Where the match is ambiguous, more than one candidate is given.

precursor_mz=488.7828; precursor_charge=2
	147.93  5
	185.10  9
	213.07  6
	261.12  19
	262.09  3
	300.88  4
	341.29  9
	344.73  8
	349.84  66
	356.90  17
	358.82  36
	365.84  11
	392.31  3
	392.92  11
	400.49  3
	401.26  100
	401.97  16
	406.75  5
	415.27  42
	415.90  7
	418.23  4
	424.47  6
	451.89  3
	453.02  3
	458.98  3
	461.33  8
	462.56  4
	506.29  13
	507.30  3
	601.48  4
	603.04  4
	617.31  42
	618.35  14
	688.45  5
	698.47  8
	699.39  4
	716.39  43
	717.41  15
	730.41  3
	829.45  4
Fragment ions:
147.93,y1 +E
261.12,y2 +I
418.23,b3 +RFN
617.31,b5 +AK
716.39,b6 +V
358.82,b6^2
829.45,b7 +I
415.27,b7^2
401.97,y7-H2O^2
401.26,b3-NH3
698.47,b6-H2O
461.33,a4
688.45,a6
618.35,b5 iso1
717.41,b6 iso1
Rank 1: RFNAKVIE, high
Formula: C44H73N13O12; Calculated monoisotopic mass: 975.5502 Da; Backbone bonds with an ion: 4 of 7; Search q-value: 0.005; Stretches of unproven order: R1-N3, A4-K5

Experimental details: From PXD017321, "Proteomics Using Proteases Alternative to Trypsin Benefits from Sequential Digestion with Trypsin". The specimen is from Schizosaccharomyces pombe OY26. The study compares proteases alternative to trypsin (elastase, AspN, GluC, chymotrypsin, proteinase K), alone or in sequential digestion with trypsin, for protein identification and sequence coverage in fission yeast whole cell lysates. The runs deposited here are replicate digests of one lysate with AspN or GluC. Recorded for this sample: strain: oy26; material: whole cell lysate; extract: in-gel digest with GluC. For digestion, Glu-C was used. Fragmentation was carried out by CID, with LTQ Orbitrap Elite as the instrument. Fragment tolerance: 0.5 m/z.